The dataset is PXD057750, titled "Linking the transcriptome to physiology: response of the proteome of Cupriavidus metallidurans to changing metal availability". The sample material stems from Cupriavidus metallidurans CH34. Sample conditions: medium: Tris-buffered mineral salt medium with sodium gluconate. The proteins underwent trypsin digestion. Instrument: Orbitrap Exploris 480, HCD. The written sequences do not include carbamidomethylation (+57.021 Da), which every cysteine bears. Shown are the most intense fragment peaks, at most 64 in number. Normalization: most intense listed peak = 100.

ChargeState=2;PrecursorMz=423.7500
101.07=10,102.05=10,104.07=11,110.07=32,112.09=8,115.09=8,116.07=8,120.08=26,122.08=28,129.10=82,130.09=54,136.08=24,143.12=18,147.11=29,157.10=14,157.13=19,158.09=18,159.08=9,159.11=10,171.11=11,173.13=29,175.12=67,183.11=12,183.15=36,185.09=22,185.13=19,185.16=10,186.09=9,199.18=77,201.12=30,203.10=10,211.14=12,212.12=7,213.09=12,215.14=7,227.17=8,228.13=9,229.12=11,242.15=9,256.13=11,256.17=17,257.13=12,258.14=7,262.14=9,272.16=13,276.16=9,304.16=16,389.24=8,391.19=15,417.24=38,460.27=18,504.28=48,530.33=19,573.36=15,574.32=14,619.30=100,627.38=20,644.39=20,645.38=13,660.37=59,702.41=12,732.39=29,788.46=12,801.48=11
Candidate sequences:
- TTALALEK (confidence 99%)
Modifications: none
Elemental formula: C37H67N9O13
Theoretical neutral mass: 845.4858 Da
Cleavages seen: 6 of 7
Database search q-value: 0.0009
Protein match: Lipoprotein (Rmet_4988, Q1LDC6)
Residues: 212-219
Precursor neutral mass: 845.485 Da
Order taken from the database: none
Marked peaks: imm(E) 102.05; y1-H2O 129.10; y1-NH3 130.09; y1 147.11; b2-H2O 185.09; b2 203.10; b3-H2O 256.13; y2-H2O 258.14; y2 276.16; y3 389.24; y4 460.27; y5 573.36; y6-NH3 627.38; y6 644.39